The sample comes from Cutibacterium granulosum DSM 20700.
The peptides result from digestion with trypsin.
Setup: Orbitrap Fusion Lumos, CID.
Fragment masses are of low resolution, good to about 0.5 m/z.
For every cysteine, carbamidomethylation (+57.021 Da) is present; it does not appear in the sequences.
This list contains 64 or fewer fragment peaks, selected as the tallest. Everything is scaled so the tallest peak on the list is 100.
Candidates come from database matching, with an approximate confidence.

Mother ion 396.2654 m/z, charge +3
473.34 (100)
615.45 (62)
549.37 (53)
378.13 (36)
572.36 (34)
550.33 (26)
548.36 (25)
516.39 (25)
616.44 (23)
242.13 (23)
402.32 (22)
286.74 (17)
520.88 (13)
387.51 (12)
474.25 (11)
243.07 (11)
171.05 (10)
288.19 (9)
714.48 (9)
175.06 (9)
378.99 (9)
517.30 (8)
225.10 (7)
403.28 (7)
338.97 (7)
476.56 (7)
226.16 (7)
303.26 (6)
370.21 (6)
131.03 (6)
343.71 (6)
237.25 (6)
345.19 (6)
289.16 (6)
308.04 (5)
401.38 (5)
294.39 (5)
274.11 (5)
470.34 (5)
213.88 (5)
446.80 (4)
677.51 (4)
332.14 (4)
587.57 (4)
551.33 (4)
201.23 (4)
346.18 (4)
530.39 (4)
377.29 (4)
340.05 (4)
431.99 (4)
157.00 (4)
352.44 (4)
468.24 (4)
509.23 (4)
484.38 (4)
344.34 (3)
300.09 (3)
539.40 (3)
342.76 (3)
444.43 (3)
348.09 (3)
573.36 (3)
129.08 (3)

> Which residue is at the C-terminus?
Lysine, i.e. K.

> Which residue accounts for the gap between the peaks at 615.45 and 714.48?
Delta = 99.03; match: valine (V) (residue mass 99.07).

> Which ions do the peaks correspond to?
242.13: a(2)+
286.74: y(5)++
303.26: y(2)+
402.32: y(3)+
403.28: y(3)+ M+1
473.34: y(4)+
474.25: y(4)+ M+1
516.39: b(4)+
517.30: b(4)+ M+1
520.88: b(9)++
572.36: y(5)+
573.36: y(5)+ M+1
615.45: b(5)+
616.44: b(5)+ M+1
714.48: b(6)+

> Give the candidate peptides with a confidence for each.
1. LRVFVVAVRK, probability 99%